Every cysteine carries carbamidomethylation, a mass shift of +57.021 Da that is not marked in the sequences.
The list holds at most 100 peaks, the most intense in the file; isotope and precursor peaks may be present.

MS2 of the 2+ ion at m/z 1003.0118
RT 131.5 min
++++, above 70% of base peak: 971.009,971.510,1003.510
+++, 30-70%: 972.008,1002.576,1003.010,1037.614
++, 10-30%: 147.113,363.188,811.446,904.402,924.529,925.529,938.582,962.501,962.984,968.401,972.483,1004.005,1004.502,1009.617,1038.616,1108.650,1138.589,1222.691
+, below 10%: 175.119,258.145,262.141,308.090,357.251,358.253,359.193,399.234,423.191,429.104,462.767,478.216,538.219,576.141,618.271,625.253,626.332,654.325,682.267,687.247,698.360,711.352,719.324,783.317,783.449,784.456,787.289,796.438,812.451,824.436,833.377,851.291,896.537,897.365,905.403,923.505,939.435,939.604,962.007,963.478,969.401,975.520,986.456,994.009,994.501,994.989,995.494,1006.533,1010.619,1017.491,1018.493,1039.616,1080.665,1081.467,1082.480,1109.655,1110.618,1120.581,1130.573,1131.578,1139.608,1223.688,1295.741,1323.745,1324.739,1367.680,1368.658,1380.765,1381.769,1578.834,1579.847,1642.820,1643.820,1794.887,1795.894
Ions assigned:
y1: 147.113
y2: 262.141
y3: 363.188
y4: 478.216
y5: 625.253
y6: 682.267
y7: 783.317
y8: 897.365
y9: 968.401
y12²⁺: 654.325
y13²⁺: 711.352
b3: 399.234
b6: 698.360
b7: 811.446
b8: 924.529
b9: 1037.614
b10: 1108.650
b11: 1222.691
b12: 1323.745
b13: 1380.765
b15: 1642.820
y6-CH4SO: 618.271
y7-CH4SO: 719.324
y9-CH4SO: 904.402
y10-CH4SO: 1017.491
y11-CH4SO: 1130.573
b15-CH4SO: 1578.834
a7: 783.449
a8: 896.537
a9: 1009.617
a12: 1295.741
precursor-CH4SO²⁺: 971.009
precursor-H2O²⁺: 994.009
precursor-NH3²⁺: 994.501
precursor²⁺: 1003.010
a7 M+1: 784.456
b7 M+1: 812.451
y9-CH4SO M+1: 905.403
b8 M+1: 925.529
y9 M+1: 969.401
precursor-CH4SO²⁺ M+1: 971.510
precursor-CH4SO²⁺ M+2: 972.008
precursor²⁺ M+1: 1003.510
precursor²⁺ M+2: 1004.005
precursor²⁺ M+3: 1004.502
a9 M+1: 1010.619
y10-CH4SO M+1: 1018.493
b9 M+1: 1038.616
b9 M+2: 1039.616
b10 M+1: 1109.655
y11-CH4SO M+1: 1131.578
b11 M+1: 1223.688
b12 M+1: 1324.739
b13 M+1: 1381.769
b15-CH4SO M+1: 1579.847
b15 M+1: 1643.820
Peptide: RIENANILIANTGM(+15.99)DTDK, probability 90%
Elemental formula: C82H141N25O31S
Calculated mass: 2003.9946 Da
Precursor mass error: +7.2 ppm
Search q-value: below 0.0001
Organism: Danio rerio
Neutral mass: 2004.009 Da
Residues the ladder does not order: R1-E3, N4-A5

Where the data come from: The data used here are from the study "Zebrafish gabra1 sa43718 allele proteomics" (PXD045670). The sample was sourced from Danio rerio. Proteomics of whole brain homogenates from zebrafish larvae carrying the gabra1 sa43718 nonsense allele compared with wildtype siblings. Pools of nine brains per genotype with two biological replicates were analysed to find proteins with abnormal expression after loss of gabra1 function. Enzyme used for proteolysis: trypsin. Instrument used: Q Exactive.